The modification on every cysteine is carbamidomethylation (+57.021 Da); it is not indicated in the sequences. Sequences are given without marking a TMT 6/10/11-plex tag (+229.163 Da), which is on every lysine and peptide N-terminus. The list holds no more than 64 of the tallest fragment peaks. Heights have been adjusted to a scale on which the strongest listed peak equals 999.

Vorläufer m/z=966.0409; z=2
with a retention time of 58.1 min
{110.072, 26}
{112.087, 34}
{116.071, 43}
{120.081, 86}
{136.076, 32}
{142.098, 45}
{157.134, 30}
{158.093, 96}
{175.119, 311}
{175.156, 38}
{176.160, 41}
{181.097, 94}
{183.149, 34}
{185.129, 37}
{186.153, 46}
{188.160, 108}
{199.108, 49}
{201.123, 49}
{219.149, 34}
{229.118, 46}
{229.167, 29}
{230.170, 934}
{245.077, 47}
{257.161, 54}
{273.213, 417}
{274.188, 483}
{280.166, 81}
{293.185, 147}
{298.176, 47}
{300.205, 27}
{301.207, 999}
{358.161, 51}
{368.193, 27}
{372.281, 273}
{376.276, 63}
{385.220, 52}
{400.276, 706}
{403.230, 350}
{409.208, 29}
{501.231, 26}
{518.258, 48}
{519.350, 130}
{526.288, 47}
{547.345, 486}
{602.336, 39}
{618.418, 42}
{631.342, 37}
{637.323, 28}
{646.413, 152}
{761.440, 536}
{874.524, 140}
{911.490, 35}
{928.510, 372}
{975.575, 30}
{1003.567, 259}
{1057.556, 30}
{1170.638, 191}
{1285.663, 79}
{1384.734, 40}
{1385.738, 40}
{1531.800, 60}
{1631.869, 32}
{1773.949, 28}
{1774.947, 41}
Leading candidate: AVFVDLEPTVIDEVR
Estimated confidence: 99%
Mods: only the fixed ones | Molecular formula: C85[13C]4H144N19[15N]O27 | Theoretical neutral mass: 1930.0614 Da | Precursor mass error: +3.0 ppm | Matched intensity: 89% | Cleavages seen: 12 of 14
Identified fragments: {"imm(R-NH3)": 112.087, "imm(F)": 120.081, "y1-NH3": 158.093, "y1": 175.119, "PT-H2O internal": 181.097, "PT internal": 199.108, "TV internal": 201.123, "DL internal": 229.118, "whole tag": 230.170, "DE internal": 245.077, "y2-NH3": 257.161, "a1": 273.213, "y2": 274.188, "PTV-H2O internal": 280.166, "PTV internal": 298.176, "b1": 301.207, "DLE internal": 358.161, "a2": 372.281, "y3-H2O": 385.220, "b2": 400.276, "y3": 403.230, "y4-NH3": 501.231, "y4": 518.258, "a3": 519.350, "PTVID internal": 526.288, "b3": 547.345, "a4": 618.418, "y5": 631.342, "b4": 646.413, "b5": 761.440, "b6": 874.524, "y8-NH3": 911.490, "y8": 928.510, "a7": 975.575, "b7": 1003.567, "y9": 1057.556, "y10": 1170.638, "y11": 1285.663, "y12": 1384.734, "y12 M+1": 1385.738, "y13": 1531.800}

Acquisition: Source species: Mus musculus. Sample details: strain: C57BL/6 background; material: tibialis anterior muscle; health: mixed: healthy and Duchenne muscular dystrophy models; multiplexed genotypes: wild type, mdx, mdx52 (3 mice each); fraction: IEF fraction 14. enzyme=trypsin. Which instrument and fragmentation? Q Exactive and HCD.